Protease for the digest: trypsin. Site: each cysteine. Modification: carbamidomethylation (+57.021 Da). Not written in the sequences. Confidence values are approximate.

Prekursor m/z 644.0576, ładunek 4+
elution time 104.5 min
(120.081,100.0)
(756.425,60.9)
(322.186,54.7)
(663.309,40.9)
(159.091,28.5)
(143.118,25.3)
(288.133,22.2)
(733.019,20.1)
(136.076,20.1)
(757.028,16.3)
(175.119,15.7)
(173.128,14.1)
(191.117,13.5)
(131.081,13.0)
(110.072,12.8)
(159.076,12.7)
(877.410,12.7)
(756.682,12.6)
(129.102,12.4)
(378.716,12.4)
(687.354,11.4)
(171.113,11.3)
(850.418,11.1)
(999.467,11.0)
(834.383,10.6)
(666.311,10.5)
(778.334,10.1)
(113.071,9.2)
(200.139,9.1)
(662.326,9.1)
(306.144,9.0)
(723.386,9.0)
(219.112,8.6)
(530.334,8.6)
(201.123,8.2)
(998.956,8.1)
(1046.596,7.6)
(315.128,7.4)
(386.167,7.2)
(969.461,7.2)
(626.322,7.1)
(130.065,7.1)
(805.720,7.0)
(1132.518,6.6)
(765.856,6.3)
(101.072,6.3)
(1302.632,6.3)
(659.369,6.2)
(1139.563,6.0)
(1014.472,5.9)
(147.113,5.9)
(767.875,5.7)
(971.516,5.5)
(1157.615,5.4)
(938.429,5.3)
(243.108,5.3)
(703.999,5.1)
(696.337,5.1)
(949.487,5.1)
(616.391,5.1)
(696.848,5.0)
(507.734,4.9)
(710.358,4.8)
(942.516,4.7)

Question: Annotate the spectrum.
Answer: 110.072 = imm. H; 120.081 = imm. F; 131.081 = a2; 159.076 = b2; 173.128 = int SL-CO; 175.119 = y1; 201.123 = int SL; 219.112 = y3^2; 288.133 = b3-H2O; 306.144 = b3; 322.186 = y2; 507.734 = y8^2; 663.309 = y5; 666.311 = y16^3; 703.999 = y17^3; 733.019 = y18^3; 756.682 = y19^3; 765.856 = y12^2; 778.334 = y6; 805.720 = y20^3; 834.383 = y13^2; 877.410 = y7; 998.956 = y16^2; 999.467 = y16^2 13C; 1014.472 = y8

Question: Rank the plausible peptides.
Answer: GTFASLSELHCDKLHVDPEN[Deamidated]FR
Confidence in the match: 0.99
Alternative assignments: n/a

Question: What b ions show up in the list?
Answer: b2 and b3.